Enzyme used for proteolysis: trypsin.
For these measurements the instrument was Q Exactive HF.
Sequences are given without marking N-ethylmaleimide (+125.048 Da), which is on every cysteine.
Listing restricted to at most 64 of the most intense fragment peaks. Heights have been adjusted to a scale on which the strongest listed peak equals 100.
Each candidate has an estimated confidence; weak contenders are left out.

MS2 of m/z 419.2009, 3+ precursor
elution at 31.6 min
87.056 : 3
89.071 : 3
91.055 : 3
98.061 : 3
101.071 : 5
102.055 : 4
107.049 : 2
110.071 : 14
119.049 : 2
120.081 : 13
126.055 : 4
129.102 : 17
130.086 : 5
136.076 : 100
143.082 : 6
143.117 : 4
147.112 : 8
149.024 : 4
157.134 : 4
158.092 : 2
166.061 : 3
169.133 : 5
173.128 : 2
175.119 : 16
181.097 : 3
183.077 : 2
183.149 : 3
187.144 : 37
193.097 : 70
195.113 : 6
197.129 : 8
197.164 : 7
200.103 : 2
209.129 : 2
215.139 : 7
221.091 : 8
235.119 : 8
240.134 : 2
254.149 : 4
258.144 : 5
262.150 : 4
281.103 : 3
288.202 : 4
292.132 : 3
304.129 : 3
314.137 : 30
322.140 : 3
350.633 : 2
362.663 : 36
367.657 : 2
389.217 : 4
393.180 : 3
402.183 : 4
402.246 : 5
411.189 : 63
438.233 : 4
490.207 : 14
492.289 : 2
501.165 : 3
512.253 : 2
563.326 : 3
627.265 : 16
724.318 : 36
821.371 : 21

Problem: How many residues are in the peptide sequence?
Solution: Number of residues: 10.

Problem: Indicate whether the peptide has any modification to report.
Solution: No, nothing to report.

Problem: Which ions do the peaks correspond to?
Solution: y1 = 175.119; y2 = 262.150; y3 = 490.207; y4 = 627.265; y4++ = 314.137; y5 = 724.318; y5++ = 362.663; y6 = 821.371; y6++ = 411.189; b2 = 221.091; b3 = 322.140; y1-NH3 = 158.092; y6-H2O++ = 402.183; b3-H2O = 304.129; a2 = 193.097; int(TL-CO) = 187.144; int(PP) = 195.113; int(TL-H2O) = 197.129; int(TL) = 215.139; int(PH) = 235.119; H immonium = 110.071; Y immonium = 136.076

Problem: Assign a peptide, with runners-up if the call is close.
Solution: GYTLPPHCSR
Certainty: 99%

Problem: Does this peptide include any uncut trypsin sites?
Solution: Count: 0.

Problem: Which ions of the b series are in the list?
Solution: b2 and b3.

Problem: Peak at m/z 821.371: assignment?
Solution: It is y6 at m/z 821.371: the last 6 residues (PPHCSR), charge 1+.

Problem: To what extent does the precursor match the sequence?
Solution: Referenced to the computed m/z of 419.2011, the error is -0.5 ppm.